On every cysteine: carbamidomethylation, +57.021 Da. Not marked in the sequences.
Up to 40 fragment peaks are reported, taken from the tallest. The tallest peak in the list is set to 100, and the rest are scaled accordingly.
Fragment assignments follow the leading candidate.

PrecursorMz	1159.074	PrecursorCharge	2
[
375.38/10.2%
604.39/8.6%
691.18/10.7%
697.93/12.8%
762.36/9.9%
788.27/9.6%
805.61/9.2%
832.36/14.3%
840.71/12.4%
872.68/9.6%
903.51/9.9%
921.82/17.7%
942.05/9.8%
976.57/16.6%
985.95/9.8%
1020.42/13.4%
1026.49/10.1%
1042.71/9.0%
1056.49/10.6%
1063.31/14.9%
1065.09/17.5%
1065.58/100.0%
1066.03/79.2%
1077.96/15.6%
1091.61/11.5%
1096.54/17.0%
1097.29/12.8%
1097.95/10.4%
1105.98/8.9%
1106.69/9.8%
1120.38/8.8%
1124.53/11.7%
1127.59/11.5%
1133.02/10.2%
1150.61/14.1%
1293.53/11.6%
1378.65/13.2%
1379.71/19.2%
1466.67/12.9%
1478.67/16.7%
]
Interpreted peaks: 375.38 y3+, 762.36 y7+, 840.71 b9+, 976.57 y9+, 1026.49 b11+, 1065.09 y21++, 1091.61 y10+, 1378.65 y13+
Best match: STPPSGTLVVSAEDTLNSGEISR
Probability correct: 0.90
Not ruled out: none in contention
Mods: none | Formula: C96H161N27O39 | Monoisotopic mass: 2316.1445 Da | Share of listed intensity explained: 16% | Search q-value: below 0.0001 | Species: Prymnesium parvum | Order not fixed by the main ion series: S1-T2, P3-V9, A12-E13, T15-L16, N17-E20, I21-R23

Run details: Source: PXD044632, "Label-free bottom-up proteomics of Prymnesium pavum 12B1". Derived from Prymnesium parvum. Experimental condition: strain: 12B1; material: lyophilized cell pellet; extract: tryptic peptides (urea/SDS lysate). Protein digestion was performed with trypsin. Fragment spectra were generated by CID and measured on Orbitrap Fusion. Fragment m/z values are accurate only to about 0.5.